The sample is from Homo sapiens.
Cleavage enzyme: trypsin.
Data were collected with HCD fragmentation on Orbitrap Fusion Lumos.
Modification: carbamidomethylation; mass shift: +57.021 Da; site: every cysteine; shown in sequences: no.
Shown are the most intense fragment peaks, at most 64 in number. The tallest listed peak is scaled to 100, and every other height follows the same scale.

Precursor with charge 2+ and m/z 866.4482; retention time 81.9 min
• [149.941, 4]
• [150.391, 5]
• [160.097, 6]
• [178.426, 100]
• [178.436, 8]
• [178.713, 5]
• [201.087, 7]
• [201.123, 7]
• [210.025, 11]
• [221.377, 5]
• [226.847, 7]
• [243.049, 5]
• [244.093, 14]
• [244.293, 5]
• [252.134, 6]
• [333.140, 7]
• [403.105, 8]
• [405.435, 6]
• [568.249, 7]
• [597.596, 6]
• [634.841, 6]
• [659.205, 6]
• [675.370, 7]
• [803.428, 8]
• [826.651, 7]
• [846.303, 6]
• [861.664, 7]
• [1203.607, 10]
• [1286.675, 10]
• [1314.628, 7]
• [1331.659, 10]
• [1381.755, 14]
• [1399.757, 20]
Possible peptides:
  VTSIQDWVQKTIAEN, 0.99
Mods: none
Theoretical neutral mass: 1730.8839 Da
Mass error: -1.2 ppm
From protein: Haptoglobin (HP, P00738)
Location: 392-406
Protein's organism: Homo sapiens
Observed mass: 1730.882 Da
Order taken from the database: V1-T2, S3-I4, D6-V8, K10-T11, A13-N15
Fragment assignments: 333.140 is y3 +AEN, 675.370 is y6 +KTI, 803.428 is y7 +Q, 1203.607 is y10 +DWV, 1331.659 is y11 +Q, 201.123 is b2 +VT, 1286.675 is b11, 1399.757 is b12 +I, 244.093 is y2-18, 1314.628 is y11-17, 634.841 is b11-18(2+), 1381.755 is b12-18